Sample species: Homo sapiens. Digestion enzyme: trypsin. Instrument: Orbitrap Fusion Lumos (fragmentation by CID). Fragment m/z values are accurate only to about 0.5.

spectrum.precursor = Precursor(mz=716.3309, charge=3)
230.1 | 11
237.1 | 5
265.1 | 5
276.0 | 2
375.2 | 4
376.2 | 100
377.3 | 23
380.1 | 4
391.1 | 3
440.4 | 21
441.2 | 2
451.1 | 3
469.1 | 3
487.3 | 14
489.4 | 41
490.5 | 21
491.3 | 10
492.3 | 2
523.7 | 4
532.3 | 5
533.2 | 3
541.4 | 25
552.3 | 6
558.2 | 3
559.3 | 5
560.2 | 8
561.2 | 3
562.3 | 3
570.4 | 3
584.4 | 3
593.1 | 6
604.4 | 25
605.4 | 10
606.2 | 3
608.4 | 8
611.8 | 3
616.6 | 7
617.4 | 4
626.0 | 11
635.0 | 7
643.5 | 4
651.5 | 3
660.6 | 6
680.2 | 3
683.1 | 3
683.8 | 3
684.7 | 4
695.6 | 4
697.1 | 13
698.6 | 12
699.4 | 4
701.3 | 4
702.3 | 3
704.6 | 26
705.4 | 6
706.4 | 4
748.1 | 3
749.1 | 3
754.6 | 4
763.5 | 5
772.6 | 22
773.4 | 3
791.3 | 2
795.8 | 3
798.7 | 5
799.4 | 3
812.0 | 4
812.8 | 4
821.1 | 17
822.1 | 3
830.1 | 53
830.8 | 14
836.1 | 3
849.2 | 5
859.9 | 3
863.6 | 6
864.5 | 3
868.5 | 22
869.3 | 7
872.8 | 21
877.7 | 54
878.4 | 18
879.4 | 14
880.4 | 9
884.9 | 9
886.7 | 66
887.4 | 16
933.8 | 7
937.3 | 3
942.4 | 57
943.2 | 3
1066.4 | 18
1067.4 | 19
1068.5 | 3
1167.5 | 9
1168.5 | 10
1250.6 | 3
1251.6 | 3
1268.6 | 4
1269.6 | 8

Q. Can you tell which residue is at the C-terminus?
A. Lysine, i.e. K.

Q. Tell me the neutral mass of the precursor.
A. 2145.971 Da, from (m/z − 1.00728) × 3.

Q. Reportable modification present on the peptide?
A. Yes. Modification list: carbamidomethylation on C12 and a TMT 6/10/11-plex tag on K16.

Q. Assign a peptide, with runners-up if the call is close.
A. TYDATTHFETTC(+57.02)DDIK(+229.16) - near certain, 99%

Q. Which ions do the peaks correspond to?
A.
- a2, 237.1
- b2, 265.1
- y1, 376.2
- y1 iso1, 377.3
- b3, 380.1
- y5^2+, 440.4
- b4, 451.1
- b8^2+, 469.1
- y2, 489.4
- y7^2+, 541.4
- b5, 552.3
- y3, 604.4
- y3 iso1, 605.4
- b11-H2O^2+, 626.0
- b13^2+, 772.6
- b14^2+, 830.1
- y5, 879.4
- y5 iso1, 880.4
- y13^2+, 884.9
- b15^2+, 886.7
- y14^2+, 942.4
- b9, 1066.4
- b10, 1167.5
- b11, 1268.6

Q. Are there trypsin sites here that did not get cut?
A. Zero.

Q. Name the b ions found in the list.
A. b2, b3, b4, b5, b8, b9, b10, b11, b13, b14 and b15.